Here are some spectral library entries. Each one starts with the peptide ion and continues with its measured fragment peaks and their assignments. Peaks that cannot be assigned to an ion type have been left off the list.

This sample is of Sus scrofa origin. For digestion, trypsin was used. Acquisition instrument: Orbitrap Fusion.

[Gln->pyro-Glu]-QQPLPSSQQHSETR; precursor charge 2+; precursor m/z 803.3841
1) [183.15] 18 internal PL-CO
2) [211.14] 4 internal PL
3) [240.10] 4 b2
4) [276.17] 11 y2
5) [309.16] 6 a3
6) [337.15] 33 b3
7) [422.24] 9 a4
8) [450.23] 8 b4
9) [492.24] 7 y4
10) [570.26] 6 y10-NH3^2
11) [578.77] 79 y10^2
12) [629.30] 9 y5
13) [675.32] 7 y12-NH3^2
14) [683.84] 28 y12^2
15) [885.43] 7 y7
16) [972.45] 8 y8
17) [1059.48] 9 y9
18) [1138.52] 5 y10-H2O
19) [1156.54] 100 y10
20) [1330.62] 5 b12
Probability correct: 0.99

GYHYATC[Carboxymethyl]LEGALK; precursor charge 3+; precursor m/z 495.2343
1) [129.10] 28 y1-H2O
2) [130.09] 21 y1-NH3
3) [136.08] 23 Y immonium
4) [147.11] 30 y1
5) [157.13] 100 internal AL-CO
6) [185.13] 22 internal AL
7) [260.20] 23 y2
8) [301.13] 8 internal YH
9) [338.15] 8 b6-H2O^2
10) [358.15] 17 b3
11) [388.26] 63 y4
12) [499.29] 24 y5-H2O
13) [517.30] 83 y5
14) [521.22] 13 b4
15) [592.25] 17 b5
16) [630.38] 40 y6
17) [675.29] 17 b6-H2O
18) [693.30] 24 b6
19) [791.40] 22 y7
20) [836.30] 31 b7-H2O
21) [854.31] 27 b7
Probability correct: 0.99

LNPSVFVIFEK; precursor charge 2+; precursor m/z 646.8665
1) [120.08] 26 F immonium
2) [129.10] 16 y1-H2O
3) [130.09] 10 y1-NH3
4) [147.11] 12 y1
5) [157.10] 9 internal PS-CO
6) [185.09] 11 internal PS
7) [200.14] 15 a2
8) [211.11] 30 b2-NH3
9) [228.13] 44 b2
10) [276.16] 9 y2
11) [423.22] 19 y3
12) [530.30] 12 internal PSVFV
13) [533.30] 91 y9^2
14) [635.38] 17 y5
15) [782.45] 36 y6
16) [881.51] 31 y7
17) [968.54] 29 y8
18) [1065.60] 100 y9
Probability correct: 0.99